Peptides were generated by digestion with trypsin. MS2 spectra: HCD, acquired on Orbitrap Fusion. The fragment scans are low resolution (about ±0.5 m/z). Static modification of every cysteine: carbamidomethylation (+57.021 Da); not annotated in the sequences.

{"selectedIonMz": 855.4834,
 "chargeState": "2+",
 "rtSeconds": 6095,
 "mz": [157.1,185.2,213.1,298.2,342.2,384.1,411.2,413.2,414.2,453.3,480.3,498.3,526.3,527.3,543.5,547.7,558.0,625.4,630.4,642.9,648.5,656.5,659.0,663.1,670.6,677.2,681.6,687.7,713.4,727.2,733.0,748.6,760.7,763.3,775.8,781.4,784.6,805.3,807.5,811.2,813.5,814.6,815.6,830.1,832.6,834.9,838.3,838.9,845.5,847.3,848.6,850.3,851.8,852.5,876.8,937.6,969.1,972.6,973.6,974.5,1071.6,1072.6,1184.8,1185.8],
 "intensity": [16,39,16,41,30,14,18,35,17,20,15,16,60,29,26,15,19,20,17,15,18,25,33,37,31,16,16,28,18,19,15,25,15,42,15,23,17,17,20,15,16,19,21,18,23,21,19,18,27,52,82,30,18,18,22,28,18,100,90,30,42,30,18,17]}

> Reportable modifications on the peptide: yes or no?
No modification to report.

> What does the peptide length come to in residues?
Length: 15 residues.

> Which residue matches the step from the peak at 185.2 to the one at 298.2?
With a residue mass of 113.1, leucine or isoleucine (L/I) matches the gap of 113.0.

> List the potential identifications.
LALLDIVPTDVQWAR
Reliability: confident

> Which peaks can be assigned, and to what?
972.6,y8
1071.6,y9
1184.8,y10
763.3,y13++
185.2,b2
298.2,b3
411.2,b4
526.3,b5
498.3,a5
807.5,a8
157.1,y1-H2O or a2
1072.6,y9 M+1